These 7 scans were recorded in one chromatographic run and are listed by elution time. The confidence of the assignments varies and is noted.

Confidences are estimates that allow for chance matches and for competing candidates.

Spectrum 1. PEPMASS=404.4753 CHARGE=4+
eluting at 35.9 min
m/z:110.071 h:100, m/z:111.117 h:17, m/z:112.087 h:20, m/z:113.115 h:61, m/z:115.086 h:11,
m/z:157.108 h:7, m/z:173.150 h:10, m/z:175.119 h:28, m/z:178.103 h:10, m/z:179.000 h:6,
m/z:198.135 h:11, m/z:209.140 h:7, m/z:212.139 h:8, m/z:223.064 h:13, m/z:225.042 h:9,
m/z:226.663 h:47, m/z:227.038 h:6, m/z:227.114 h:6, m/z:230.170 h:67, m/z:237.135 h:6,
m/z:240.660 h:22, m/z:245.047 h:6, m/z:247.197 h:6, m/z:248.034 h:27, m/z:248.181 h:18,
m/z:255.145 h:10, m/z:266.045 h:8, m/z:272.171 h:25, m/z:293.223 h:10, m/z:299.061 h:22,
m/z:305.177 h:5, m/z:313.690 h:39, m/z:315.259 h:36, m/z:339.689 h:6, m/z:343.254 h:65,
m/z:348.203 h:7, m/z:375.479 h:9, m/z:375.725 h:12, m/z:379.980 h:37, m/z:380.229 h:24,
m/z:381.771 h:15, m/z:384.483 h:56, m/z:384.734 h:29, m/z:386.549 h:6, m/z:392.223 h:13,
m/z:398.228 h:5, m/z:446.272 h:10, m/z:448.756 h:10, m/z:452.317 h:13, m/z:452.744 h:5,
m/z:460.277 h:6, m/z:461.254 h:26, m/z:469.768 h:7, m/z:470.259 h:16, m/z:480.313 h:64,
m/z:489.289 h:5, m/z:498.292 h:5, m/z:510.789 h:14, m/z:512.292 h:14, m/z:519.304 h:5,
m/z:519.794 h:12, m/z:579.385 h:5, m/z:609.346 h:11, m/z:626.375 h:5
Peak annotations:
175.119 y1+ +R
272.171 y2+ +P
626.375 y5+ +PTR
313.690 y5++
343.254 b1+ +(+229.16)-I
480.313 b2+ +H
240.660 b2++
579.385 b3+ +V
157.108 y1-H2O+
255.145 y2-NH3+
512.292 y4-NH3+
609.346 y5-NH3+
305.177 y5-NH3++
348.203 y6-H3PO4++
469.768 y8-H3PO4++
519.304 y9-H3PO4++
446.272 b6-H3PO4++
315.259 a1+
452.317 a2+
379.980 parent-H3PO4++++
209.140 int(HV-CO)
237.135 int(HV)
110.071 H immonium
112.087 R-NH3 immonium
230.170 whole tag
380.229 parent-H3PO4++++ isotope
Possible sequences:
- (+229.16)-IHVSRS(+79.97)PTRPR	98%

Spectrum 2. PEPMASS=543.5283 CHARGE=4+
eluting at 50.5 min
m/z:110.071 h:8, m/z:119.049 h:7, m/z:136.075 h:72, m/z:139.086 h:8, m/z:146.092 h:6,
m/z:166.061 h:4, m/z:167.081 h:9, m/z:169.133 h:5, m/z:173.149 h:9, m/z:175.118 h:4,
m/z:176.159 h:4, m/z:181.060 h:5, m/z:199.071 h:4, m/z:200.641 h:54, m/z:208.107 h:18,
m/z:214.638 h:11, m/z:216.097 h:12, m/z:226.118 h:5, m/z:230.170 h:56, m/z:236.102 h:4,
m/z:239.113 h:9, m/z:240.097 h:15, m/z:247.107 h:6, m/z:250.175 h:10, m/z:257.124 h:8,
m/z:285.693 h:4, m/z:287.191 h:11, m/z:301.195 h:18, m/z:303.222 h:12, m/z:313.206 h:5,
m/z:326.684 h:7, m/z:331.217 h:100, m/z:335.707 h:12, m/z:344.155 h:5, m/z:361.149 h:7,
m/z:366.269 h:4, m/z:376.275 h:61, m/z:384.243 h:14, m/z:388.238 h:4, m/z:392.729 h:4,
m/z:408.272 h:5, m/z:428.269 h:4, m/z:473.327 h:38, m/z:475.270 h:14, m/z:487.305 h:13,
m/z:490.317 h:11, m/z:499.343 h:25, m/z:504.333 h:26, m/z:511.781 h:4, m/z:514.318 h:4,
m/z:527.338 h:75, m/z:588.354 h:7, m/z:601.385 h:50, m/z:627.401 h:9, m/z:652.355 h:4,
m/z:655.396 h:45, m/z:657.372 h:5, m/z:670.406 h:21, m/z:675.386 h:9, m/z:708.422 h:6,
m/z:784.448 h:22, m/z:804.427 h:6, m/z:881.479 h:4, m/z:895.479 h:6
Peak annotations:
376.275 y1+ +K(+229.16)
504.333 y2+ +Q
601.385 y3+ +P
301.195 y3++
331.217 b1+ +(+229.16)-T
428.269 b2+ +P
527.338 b3+ +V
655.396 b4+ +Q
487.305 y2-NH3+
670.406 y4-H3PO4+
335.707 y4-H3PO4++
784.448 y5-H3PO4+
392.729 y5-H3PO4++
303.222 a1+
499.343 a3+
627.401 a4+
216.097 int(SQ)
226.118 int(PQ)
257.124 int(QQ)
344.155 int(SQQ)
136.075 Y immonium
230.170 whole tag
Possible sequences:
- (+229.16)-TPVQYSQQQNS(+79.97)PQK(+229.16)	99%

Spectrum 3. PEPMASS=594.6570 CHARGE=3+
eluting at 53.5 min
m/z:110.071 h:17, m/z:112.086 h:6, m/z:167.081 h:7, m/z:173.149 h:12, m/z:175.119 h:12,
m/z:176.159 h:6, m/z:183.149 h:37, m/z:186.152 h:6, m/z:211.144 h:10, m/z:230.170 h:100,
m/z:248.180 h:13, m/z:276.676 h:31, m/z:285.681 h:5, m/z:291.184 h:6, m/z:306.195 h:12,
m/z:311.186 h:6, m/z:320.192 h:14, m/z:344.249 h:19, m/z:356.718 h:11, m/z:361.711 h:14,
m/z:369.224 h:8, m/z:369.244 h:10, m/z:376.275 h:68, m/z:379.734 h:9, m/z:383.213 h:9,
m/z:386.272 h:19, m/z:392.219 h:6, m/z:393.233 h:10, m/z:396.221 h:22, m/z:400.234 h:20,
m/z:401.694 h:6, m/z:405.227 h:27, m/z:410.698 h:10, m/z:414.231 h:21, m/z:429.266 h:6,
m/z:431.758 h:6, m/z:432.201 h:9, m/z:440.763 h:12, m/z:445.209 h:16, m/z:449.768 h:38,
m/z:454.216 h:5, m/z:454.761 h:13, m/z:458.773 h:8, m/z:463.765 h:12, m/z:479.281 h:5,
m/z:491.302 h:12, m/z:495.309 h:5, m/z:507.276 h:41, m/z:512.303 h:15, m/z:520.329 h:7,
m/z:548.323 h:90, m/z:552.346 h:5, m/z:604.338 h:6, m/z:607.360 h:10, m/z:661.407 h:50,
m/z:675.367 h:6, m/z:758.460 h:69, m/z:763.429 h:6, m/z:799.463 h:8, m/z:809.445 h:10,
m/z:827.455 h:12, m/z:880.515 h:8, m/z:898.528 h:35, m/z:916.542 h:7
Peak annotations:
376.275 y1+ +K(+229.16)
491.302 y2+ +D
548.323 y3+ +G
661.407 y4+ +L
758.460 y5+ +P
379.734 y5++
429.266 y6++ +V
386.272 b1+ +(+229.16)-R
552.346 b3-H3PO4+
276.676 b3-H3PO4++
320.192 b4-H3PO4++
410.698 b5-H2O++
827.455 b6-H3PO4+
414.231 b6-H3PO4++
454.216 b6-H2O++
463.765 b7-H3PO4++
112.086 R-NH3 immonium
230.170 whole tag
Possible sequences:
- (+229.16)-RPS(+79.97)STSVPLGDK(+229.16)	70%
- (+229.16)-RPSS(+79.97)TSVPLGDK(+229.16)	25%
Same sequence; the site is what is uncertain.

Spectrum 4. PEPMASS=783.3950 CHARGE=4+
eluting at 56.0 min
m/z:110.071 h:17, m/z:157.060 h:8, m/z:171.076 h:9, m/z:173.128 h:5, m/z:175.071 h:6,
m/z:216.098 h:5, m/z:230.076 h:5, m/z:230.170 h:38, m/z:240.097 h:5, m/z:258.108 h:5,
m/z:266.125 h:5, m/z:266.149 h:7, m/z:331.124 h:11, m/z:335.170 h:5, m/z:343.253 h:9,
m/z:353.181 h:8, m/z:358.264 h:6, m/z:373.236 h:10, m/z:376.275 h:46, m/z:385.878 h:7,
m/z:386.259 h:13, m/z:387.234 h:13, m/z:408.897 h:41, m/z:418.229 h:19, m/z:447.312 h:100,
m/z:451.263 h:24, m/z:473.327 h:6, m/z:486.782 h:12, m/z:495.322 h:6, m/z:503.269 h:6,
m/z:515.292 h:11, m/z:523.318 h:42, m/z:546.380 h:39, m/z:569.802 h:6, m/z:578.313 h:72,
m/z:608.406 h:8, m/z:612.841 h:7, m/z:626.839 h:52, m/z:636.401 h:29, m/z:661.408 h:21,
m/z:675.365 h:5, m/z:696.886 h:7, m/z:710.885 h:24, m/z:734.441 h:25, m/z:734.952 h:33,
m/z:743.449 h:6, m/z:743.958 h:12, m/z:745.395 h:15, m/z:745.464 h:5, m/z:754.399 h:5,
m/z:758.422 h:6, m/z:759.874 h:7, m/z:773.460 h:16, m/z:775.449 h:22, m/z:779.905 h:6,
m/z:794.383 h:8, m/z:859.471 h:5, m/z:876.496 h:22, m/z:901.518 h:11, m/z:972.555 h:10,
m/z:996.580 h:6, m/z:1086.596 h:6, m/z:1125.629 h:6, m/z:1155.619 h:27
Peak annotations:
376.275 y1+ +K(+229.16)
447.312 y2+ +A
546.380 y3+ +V
661.408 y4+ +D
775.449 y5+ +N
876.496 y6+ +T
386.259 b2+ +(+229.16)-GV
523.318 b3+ +H
636.401 b4+ +I
773.460 b5+ +H
387.234 b5++
901.518 b6+ +Q
451.263 b6++
972.555 b7+ +A
486.782 b7++
515.292 b8++ +G
1086.596 b9+ +G
759.874 b13++
758.422 y5-NH3+
859.471 y6-NH3+
1155.619 b10-H3PO4+
578.313 b10-H3PO4++
626.839 b11-H3PO4++
675.365 b12-H3PO4++
710.885 b13-H3PO4++
754.399 b14-H3PO4++
794.383 b14-H2O++
358.264 a2+
495.322 a3+
608.406 a4+
745.464 a5+
157.060 int(SS-H2O)
175.071 int(SS)
216.098 int(TN)
230.076 int(ND)
266.125 int(HQ)
266.149 int(PPA)
331.124 int(TND)
353.181 int(PPAS)
110.071 H immonium
230.170 whole tag
Possible sequences:
- (+229.16)-GVHIHQAGGS(+79.97)PPASSTSSSSLTNDVAK(+229.16)	99%

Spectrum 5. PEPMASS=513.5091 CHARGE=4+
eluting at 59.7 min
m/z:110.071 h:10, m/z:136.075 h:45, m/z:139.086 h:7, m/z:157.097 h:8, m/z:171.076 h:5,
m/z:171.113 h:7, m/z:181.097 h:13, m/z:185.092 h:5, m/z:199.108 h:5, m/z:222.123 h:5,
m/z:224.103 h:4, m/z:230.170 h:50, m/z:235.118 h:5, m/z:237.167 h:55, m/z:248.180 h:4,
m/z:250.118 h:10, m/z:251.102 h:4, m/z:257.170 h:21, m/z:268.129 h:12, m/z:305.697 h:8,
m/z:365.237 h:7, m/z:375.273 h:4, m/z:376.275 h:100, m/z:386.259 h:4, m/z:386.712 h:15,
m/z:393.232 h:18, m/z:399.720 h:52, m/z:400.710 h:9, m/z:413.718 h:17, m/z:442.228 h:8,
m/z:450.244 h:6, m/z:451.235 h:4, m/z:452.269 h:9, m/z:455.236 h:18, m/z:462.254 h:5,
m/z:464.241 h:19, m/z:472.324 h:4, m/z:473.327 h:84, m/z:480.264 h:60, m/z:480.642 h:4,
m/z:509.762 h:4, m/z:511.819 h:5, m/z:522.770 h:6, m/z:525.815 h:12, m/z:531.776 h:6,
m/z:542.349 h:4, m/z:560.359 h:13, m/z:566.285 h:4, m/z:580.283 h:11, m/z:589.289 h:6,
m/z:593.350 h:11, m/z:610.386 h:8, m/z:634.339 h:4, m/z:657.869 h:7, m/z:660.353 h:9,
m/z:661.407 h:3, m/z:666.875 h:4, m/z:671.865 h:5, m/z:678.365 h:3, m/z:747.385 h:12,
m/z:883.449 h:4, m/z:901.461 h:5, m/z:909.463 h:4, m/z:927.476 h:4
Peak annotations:
376.275 y1+ +K(+229.16)
473.327 y2+ +P
237.167 y2++
560.359 y3+ +S
661.407 y4+ +T
393.232 b1+ +(+229.16)-Y
480.264 b2+ +S
678.365 b4+ +PT
542.349 y3-H2O+
462.254 b2-H2O+
660.353 b4-H2O+
747.385 b5-H3PO4+
365.237 a1+
452.269 a2+
157.097 int(SP-CO)
171.113 int(PT-CO)
181.097 int(PT-H2O)
185.092 int(SP)
199.108 int(PT)
251.102 int(YS)
136.075 Y immonium
230.170 whole tag
Possible sequences:
- (+229.16)-YSPTS(+79.97)PTYSPTSPK(+229.16)	70%
- (+229.16)-YSPTSPTYS(+79.97)PTSPK(+229.16)	15%
- (+229.16)-YSPTSPT(+79.97)YSPTSPK(+229.16)	5%
Same sequence; the site is what is uncertain.

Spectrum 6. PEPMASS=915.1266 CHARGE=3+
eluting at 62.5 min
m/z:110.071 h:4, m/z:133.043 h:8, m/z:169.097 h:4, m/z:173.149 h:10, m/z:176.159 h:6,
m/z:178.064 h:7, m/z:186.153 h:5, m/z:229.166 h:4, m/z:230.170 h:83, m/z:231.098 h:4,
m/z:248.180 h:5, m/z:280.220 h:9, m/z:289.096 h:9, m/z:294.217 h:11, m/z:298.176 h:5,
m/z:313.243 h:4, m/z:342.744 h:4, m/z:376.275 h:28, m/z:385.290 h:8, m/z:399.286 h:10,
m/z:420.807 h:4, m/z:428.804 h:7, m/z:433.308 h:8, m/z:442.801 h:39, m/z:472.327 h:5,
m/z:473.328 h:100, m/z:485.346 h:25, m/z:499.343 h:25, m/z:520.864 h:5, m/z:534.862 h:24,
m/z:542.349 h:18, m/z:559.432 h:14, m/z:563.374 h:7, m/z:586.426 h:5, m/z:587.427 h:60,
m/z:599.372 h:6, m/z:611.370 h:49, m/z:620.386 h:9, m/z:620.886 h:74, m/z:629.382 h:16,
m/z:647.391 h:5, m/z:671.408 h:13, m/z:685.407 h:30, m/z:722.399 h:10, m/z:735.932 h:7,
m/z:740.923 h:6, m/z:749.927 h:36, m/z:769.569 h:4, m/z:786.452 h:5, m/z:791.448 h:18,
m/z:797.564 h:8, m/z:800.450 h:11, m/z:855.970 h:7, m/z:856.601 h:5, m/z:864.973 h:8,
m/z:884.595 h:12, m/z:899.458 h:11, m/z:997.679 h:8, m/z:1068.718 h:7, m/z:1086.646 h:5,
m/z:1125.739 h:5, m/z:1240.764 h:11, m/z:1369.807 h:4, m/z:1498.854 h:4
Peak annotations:
376.275 y1+ +K(+229.16)
473.328 y2+ +P
587.427 b1+ +(+229.16)-K(+229.16)
294.217 b1++
342.744 b2++ +P
797.564 b3+ +L
399.286 b3++
884.595 b4+ +S
442.801 b4++
997.679 b5+ +L
499.343 b5++
1068.718 b6+ +A
534.862 b6++
1125.739 b7+ +G
563.374 b7++
1240.764 b8+ +D
620.886 b8++
1369.807 b9+ +E
685.407 b9++
1498.854 b10+ +E
749.927 b10++
800.450 b11++ +T
864.973 b12++ +E
542.349 y3-H3PO4+
629.382 y4-H3PO4+
740.923 b10-H2O++
791.448 b11-H2O++
855.970 b12-H2O++
559.432 a1+
769.569 a3+
856.601 a4+
231.098 int(ET)
289.096 int(C(+57.02)Q)
298.176 int(PLS)
133.043 C(cam) immonium
230.170 whole tag
Possible sequences:
- (+229.16)-K(+229.16)PLSLAGDEETEC(+57.02)QSS(+79.97)PK(+229.16)	85%
- other	15%

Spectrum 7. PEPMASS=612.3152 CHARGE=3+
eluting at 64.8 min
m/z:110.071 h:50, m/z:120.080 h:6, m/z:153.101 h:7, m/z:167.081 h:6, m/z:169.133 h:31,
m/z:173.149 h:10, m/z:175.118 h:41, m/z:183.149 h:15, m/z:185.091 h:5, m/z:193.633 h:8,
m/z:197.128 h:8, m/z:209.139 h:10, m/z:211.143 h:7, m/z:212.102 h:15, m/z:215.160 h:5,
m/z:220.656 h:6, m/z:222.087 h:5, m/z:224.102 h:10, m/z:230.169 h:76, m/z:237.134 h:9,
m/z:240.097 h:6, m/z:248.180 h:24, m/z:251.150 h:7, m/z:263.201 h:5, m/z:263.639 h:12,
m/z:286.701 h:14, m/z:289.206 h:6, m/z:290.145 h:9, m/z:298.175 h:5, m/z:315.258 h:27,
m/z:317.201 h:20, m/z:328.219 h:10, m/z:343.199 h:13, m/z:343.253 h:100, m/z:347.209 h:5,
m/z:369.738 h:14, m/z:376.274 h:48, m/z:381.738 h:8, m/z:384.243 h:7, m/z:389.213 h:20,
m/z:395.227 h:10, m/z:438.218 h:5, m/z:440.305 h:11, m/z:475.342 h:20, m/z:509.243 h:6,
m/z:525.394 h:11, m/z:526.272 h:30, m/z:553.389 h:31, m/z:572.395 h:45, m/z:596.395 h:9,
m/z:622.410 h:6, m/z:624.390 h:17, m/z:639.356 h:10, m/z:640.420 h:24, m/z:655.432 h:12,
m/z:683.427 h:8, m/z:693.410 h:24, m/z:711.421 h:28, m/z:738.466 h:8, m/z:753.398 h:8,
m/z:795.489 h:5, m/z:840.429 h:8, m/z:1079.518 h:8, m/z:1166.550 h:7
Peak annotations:
175.118 y1+ +R
290.145 y2+ +D
389.213 y3+ +V
526.272 y4+ +H
263.639 y4++
639.356 y5+ +L
753.398 y6+ +N
840.429 y7+ +S
343.253 b1+ +(+229.16)-L
440.305 b2+ +P
553.389 b3+ +I
640.420 b4+ +S
509.243 y4-NH3+
622.410 b4-H2O+
315.258 a1+
525.394 a3+
298.175 int(PIS)
110.071 H immonium
230.169 whole tag
Possible sequences:
- (+229.16)-LPISSS(+79.97)TSNLHVDR	40%
- (+229.16)-LPISSST(+79.97)SNLHVDR	30%
- (+229.16)-LPISS(+79.97)STSNLHVDR	25%
Same sequence; the site is what is uncertain.

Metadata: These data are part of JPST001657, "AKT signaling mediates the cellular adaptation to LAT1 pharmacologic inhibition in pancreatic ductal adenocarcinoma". Sample organism: Homo sapiens. The study asks how pancreatic cancer cells adapt to pharmacologic inhibition of the amino acid transporter LAT1. MIA PaCa-2 cells were treated with the LAT1 inhibitor JPH203, and a second experiment combined it with the AKT inhibitor MK-2206. Each experiment is one TMT-multiplexed set: the phosphoproteomics set was enriched by IMAC and run as several fractions, and the combination set was run as two runs. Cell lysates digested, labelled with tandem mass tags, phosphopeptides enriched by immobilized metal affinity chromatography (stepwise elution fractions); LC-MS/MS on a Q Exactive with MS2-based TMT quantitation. Peptides were generated by digestion with trypsin. Spectra were acquired on Q Exactive.